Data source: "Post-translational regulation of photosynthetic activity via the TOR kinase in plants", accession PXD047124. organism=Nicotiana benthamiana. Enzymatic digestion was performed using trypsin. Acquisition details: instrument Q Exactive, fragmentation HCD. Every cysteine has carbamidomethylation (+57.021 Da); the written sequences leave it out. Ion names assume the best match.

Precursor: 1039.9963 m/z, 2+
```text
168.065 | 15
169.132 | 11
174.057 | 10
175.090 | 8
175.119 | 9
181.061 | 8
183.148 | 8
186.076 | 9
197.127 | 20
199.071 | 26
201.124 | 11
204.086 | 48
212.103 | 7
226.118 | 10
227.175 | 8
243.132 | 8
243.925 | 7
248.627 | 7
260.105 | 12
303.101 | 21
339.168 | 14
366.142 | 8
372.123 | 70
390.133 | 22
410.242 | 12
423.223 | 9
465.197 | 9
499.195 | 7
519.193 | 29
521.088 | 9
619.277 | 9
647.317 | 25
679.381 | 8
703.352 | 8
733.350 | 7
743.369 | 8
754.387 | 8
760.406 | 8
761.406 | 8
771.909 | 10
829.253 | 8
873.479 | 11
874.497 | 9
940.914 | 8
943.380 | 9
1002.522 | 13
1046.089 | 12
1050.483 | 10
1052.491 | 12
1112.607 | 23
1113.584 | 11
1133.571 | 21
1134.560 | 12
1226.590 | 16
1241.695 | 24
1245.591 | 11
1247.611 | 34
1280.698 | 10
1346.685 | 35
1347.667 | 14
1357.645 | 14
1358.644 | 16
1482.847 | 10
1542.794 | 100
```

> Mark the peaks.
169.13 -> internal-PV-CO, 174.06 -> b1, 175.12 -> y1, 197.13 -> internal-PV, 227.18 -> internal-LL, 243.13 -> internal-EL, 303.10 -> b2, 372.12 -> b3-H2O, 390.13 -> b3, 410.24 -> internal-PVVN, 519.19 -> b4-H2O, 647.32 -> y5, 743.37 -> y6-NH3, 760.41 -> y6, 771.91 -> y13^2, 873.48 -> y7, 1002.52 -> y8, 1133.57 -> y9, 1247.61 -> y10, 1346.69 -> y11, 1542.79 -> y13

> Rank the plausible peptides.
(+42.01)-MESFPVVNMELLNTEQR
Estimated probability: 0.99

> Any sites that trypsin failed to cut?
There are none.

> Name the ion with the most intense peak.
The ion y13 accounts for m/z 1542.794: the last 13 residues (PVVNMELLNTEQR), charge 1+.

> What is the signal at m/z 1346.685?
The signal at m/z 1346.685 corresponds to y11, namely the last 11 residues (VNMELLNTEQR), charge 1+.